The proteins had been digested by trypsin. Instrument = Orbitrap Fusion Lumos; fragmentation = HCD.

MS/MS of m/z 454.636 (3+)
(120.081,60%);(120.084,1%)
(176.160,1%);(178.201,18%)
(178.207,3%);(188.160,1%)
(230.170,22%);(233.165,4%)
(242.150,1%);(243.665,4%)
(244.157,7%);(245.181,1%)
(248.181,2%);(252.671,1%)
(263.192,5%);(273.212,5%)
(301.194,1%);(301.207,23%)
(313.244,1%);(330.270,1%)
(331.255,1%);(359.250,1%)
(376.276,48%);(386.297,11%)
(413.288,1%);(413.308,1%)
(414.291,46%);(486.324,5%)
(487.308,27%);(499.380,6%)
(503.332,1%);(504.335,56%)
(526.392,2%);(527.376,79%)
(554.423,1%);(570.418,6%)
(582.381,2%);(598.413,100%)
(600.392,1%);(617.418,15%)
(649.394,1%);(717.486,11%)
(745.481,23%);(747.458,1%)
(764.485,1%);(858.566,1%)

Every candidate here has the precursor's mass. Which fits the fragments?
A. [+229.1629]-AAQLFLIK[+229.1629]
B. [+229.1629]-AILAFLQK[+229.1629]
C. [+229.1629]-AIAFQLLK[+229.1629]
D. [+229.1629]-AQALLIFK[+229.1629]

Answer: B
Matched b and y fragment ions: 3 for A, 11 for B, 4 for C and 2 for D.

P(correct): 99%
Marked peaks:
120.08 imm F
230.17 cleaved tag
242.15 int. LQ
244.16 y_2-NH3(2+)
252.67 y_2(2+)
273.21 a_1
301.21 b_1
359.25 y_1-NH3
376.28 y_1
386.30 a_2
414.29 b_2
486.32 y_2-H2O
487.31 y_2-NH3
499.38 a_3
504.34 y_2
527.38 b_3
570.42 a_4
598.41 b_4
600.39 y_3-NH3
617.42 y_3
717.49 a_5
745.48 b_5
747.46 y_4-NH3
764.49 y_4
858.57 b_6